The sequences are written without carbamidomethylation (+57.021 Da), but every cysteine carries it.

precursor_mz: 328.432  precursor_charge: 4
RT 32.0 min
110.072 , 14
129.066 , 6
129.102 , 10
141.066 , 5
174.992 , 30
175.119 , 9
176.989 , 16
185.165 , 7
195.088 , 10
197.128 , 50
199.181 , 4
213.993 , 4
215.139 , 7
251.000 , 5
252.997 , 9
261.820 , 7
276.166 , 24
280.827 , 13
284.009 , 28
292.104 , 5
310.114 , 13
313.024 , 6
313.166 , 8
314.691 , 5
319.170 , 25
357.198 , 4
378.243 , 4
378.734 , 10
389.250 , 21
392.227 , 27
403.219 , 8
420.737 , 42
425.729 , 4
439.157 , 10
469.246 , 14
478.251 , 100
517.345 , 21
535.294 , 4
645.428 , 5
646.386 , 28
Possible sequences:
  ELIDGHEKLTR (secure)
Mods: none
Formula: C56H95N17O19
Intensity explained: 63%
Source protein: Pleckstrin homology domain-containing family G member 5 (PLEKHG5, O94827)
Protein positions: 322-332
Order not shown by the fragments: E1-I3
Annotated peaks: immonium H (110.072); y1 (175.119); GH internal (195.088); a2 (215.139); y6^3+ (261.820); y2 (276.166); y7^3+ (280.827); DGH internal (310.114); y5-H2O^2+ (314.691); y8^3+ (319.170); y3 (389.250); y6^2+ (392.227); y7^2+ (420.737); DGHE internal (439.157); y8-H2O^2+ (469.246); y8^2+ (478.251); y4 (517.345); y5 (646.386)

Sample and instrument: The sample was obtained from Homo sapiens. Enzymatic digestion was performed using trypsin. Fragmentation was done with HCD.